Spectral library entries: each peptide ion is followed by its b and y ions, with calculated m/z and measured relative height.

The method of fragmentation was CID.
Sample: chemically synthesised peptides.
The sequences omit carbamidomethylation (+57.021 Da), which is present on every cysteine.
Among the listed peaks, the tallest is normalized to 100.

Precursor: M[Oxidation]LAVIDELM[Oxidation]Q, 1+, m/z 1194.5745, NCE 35
1048.505 [100.0](b9+) 901.470 [81.0](b8+) 788.386 [56.6](b7+) 764.349 [23.8](y6+) 659.343 [19.3](b6+) 934.455 [18.8](y8+)
544.316 [18.7](b5+) 863.418 [14.9](y7+) 1047.539 [13.4](y9+) 651.265 [8.9](y5+) 431.232 [6.3](b4+) 536.238 [4.0](y4+)
407.196 [2.6](y3+)

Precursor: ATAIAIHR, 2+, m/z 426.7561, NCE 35
496.299 [100.0](y4+) 340.714 [53.4](y6++) 680.420 [35.4](y6+) 609.383 [32.9](y5+) 312.178 [23.0](y2+) 391.238 [21.8](y7++)
175.119 [16.4](y1+) 305.195 [11.3](y5++) 357.213 [11.2](b4+) 244.129 [10.3](b3+) 678.393 [9.8](b7+) 173.092 [6.7](b2+)
248.653 [3.8](y4++) 541.334 [3.2](b6+) 781.468 [0.4](y7+) 428.250 [0.1](b5+)

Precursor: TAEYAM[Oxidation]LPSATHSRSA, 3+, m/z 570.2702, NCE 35
704.338 [100.0](y13++) 768.859 [75.7](y14++) 622.806 [35.9](y12++) 457.228 [21.2](y9++) 513.770 [19.8](y10++) 587.288 [16.3](y11++)
302.135 [8.9](b3+) 536.235 [7.8](b5+) 804.378 [5.8](y15++) 173.092 [5.8](b2+) 465.198 [5.4](b4+) 913.449 [5.2](y9+)
796.355 [3.2](b7+) 557.279 [2.5](y5+) 408.702 [2.2](y8++) 420.220 [2.1](y4+) 683.271 [1.5](b6+) 658.327 [1.1](y6+)
729.364 [1.0](y7+) 810.378 [0.9](b15++) 365.186 [0.8](y7++) 816.396 [0.7](y8+) 1026.533 [0.5](y10+) 333.188 [0.5](y3+)
329.667 [0.4](y6++) 279.143 [0.4](y5++) 688.811 [0.4](b13++) 980.439 [0.3](b9+) 893.407 [0.2](b8+) 645.295 [0.2](b12++)
1152.524 [0.1](b11+) 1051.476 [0.1](b10+) 167.098 [0.1](y3++) 1173.568 [0.1](y11+) 1289.583 [0.1](b12+) 177.087 [0.1](y2+)
1244.605 [0.1](y12+)

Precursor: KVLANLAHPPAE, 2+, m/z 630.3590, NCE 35
413.203 [100.0](y4+) 847.515 [95.8](b8+) 848.426 [45.5](y8+) 621.299 [34.5](y6+) 1032.547 [31.5](y10+) 556.832 [26.7](b11++)
919.463 [14.1](y9+) 1131.616 [11.7](y11+) 316.150 [8.9](y3+) 710.456 [6.4](b7+) 412.292 [6.3](b4+) 944.568 [6.2](b9+)
550.262 [5.9](y5+) 734.383 [5.7](y7+) 566.311 [3.7](y11++) 521.314 [2.4](b10++) 639.419 [2.3](b6+) 341.255 [2.2](b3+)
472.787 [2.2](b9++) 228.171 [1.9](b2+) 526.335 [1.7](b5+) 424.261 [1.5](b8++) 1112.657 [1.4](b11+) 219.098 [1.3](y2+)
311.153 [0.4](y6++) 460.235 [0.2](y9++) 1041.620 [0.1](b10+) 320.213 [0.1](b6++)

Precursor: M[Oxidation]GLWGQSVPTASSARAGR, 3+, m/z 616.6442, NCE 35
765.892 [100.0](y15++) 672.853 [58.3](y14++) 580.313 [15.4](y12++) 318.148 [14.9](b3+) 487.262 [11.8](y10++) 644.342 [8.3](y13++)
504.228 [8.0](b4+) 822.434 [6.4](y16++) 536.797 [5.1](y11++) 205.064 [3.7](b2+) 561.249 [3.0](b5+) 875.408 [2.8](b8+)
850.945 [2.5](y17++) 689.308 [2.1](b6+) 530.316 [1.3](y5+) 776.340 [0.9](b7+) 876.465 [0.8](y9+) 459.279 [0.7](y4+)
837.407 [0.6](b17++) 773.378 [0.5](b15++) 438.736 [0.4](y9++) 775.417 [0.4](y8+) 352.694 [0.4](y7++) 388.212 [0.3](y8++)
973.517 [0.3](y10+) 704.380 [0.2](y7+) 1159.618 [0.2](y12+) 309.178 [0.2](y6++) 972.461 [0.2](b9+) 175.119 [0.2](y1+)
303.178 [0.1](y3+) 232.140 [0.1](y2+) 1073.508 [0.1](b10+) 230.143 [0.1](y4++) 1144.546 [0.1](b11+) 1072.586 [0.1](y11+)
1231.578 [0.1](b12+)

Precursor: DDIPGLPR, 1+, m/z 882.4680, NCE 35
652.414 [100.0](y6+) 767.441 [15.1](y7+) 539.330 [3.6](y5+) 442.277 [1.6](y4+) 708.356 [0.8](b7+) 611.304 [0.4](b6+)
272.172 [0.3](y2+) 498.219 [0.2](b5+) 385.256 [0.1](y3+) 441.198 [0.1](b4+)

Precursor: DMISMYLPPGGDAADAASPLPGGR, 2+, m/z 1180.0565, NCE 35
1505.734 [100.0](y17+) 854.379 [19.3](b7+) 753.371 [14.6](y17++) 741.295 [9.0](b6+) 683.383 [7.5](y7+) 1618.818 [6.5](y18+)
596.352 [5.9](y6+) 1676.729 [5.2](b17+) 1408.682 [4.9](y16+) 1311.629 [4.6](y15+) 1763.761 [4.4](b18+) 1973.898 [4.3](b20+)
825.458 [3.3](y9+) 386.215 [3.1](y4+) 754.421 [2.7](y8+) 809.913 [2.7](y18++) 940.485 [2.0](y10+) 1000.481 [2.0](y21++)
1162.527 [1.9](b11+) 1082.559 [1.8](y12+) 1781.882 [1.6](y19+) 1254.607 [1.2](y14+) 1605.692 [1.0](b16+) 1534.655 [1.0](b15+)
1011.522 [0.9](y11+) 951.431 [0.9](b8+) 1197.586 [0.9](y13+) 1419.628 [0.9](b14+) 447.191 [0.6](b4+) 1348.591 [0.6](b13+)
578.231 [0.6](b5+) 956.965 [0.5](y20++) 1105.506 [0.4](b10+) 891.444 [0.3](y19++) 1277.554 [0.3](b12+) 499.299 [0.3](y5+)
1912.922 [0.3](y20+) 1048.484 [0.2](b9+) 360.159 [0.2](b3+) 541.783 [0.1](y12++) 599.297 [0.1](y13++) 656.318 [0.1](y15++)
1860.814 [0.1](b19+) 704.844 [0.1](y16++)

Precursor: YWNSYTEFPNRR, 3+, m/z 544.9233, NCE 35
642.310 [100.0](y10++) 350.150 [14.7](b2+) 735.350 [13.9](y11++) 585.289 [11.5](y9++) 345.196 [3.7](y5++) 460.241 [1.9](y7++)
464.193 [1.1](b3+) 944.378 [0.5](b7+) 175.119 [0.5](y1+) 271.662 [0.5](y4++) 689.384 [0.4](y5+) 409.717 [0.3](y6++)
818.427 [0.2](y6+) 551.225 [0.2](b4+) 815.336 [0.2](b6+) 714.288 [0.2](b5+) 331.220 [0.2](y2+) 223.135 [0.1](y3++)
919.474 [0.1](y7+) 541.773 [0.1](y8++)

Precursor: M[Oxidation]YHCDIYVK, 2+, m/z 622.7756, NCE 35
467.726 [100.0](y7++) 934.445 [45.1](y7+) 522.329 [44.9](y4+) 1098.438 [43.9](b8+) 723.223 [39.8](b5+) 797.386 [38.0](y6+)
999.370 [34.8](b7+) 836.307 [24.3](b6+) 409.245 [14.6](y3+) 448.165 [11.2](b3+) 246.181 [9.0](y2+) 637.356 [6.6](y5+)
500.189 [6.4](b7++) 311.106 [6.2](b2+) 608.196 [5.4](b4+) 549.258 [4.0](y8++) 549.723 [3.9](b8++) 1097.508 [3.8](y8+)
362.115 [0.6](b5++) 399.197 [0.3](y6++) 319.181 [0.2](y5++)

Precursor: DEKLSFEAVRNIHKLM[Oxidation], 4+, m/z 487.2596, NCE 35
458.583 [100.0](y11+++) 613.837 [74.5](y10++) 567.987 [64.5](y14+++) 549.316 [60.8](y9++) 366.546 [29.7](y9+++) 525.289 [22.1](y13+++)
513.797 [20.0](y8++) 513.935 [20.0](b13+++) 573.288 [15.1](b5+) 687.372 [14.4](y11++) 730.888 [12.9](y12++) 544.291 [10.8](y4+)
645.328 [9.8](b11++) 407.232 [9.7](y3+) 556.634 [9.0](b14+++) 720.356 [8.8](b6+) 594.328 [8.4](b15+++) 657.375 [8.0](y5+)
468.249 [7.9](b12+++) 409.561 [7.2](y10+++) 245.077 [6.9](b2+) 787.430 [6.6](y13++) 425.203 [6.6](b7++) 611.001 [6.6](y15+++)
464.263 [6.0](y7++) 588.306 [5.4](b10++) 329.191 [4.8](y5++) 460.722 [4.3](b8++) 849.399 [4.1](b7+) 279.137 [3.2](y2+)
272.649 [3.1](y4++) 360.682 [2.9](b6++) 342.867 [2.9](y8+++) 166.053 [2.5](y1+) 373.172 [2.3](b3+) 701.870 [2.2](b12++)
430.554 [2.1](b11+++) 287.148 [1.1](b5++) 309.845 [1.0](y7+++) 771.418 [0.9](y6+) 386.213 [0.9](y6++) 510.256 [0.8](b9++)
392.540 [0.8](b10+++) 851.477 [0.7](y14++) 187.090 [0.6](b3++) 920.436 [0.6](b8+) 182.102 [0.5](y4+++) 770.399 [0.5](b13++)
487.594 [0.1](y12+++) 927.519 [0.1](y7+) 834.447 [0.1](b14++) 204.120 [0.1](y3++) 1097.625 [0.1](y9+) 1026.588 [0.1](y8+)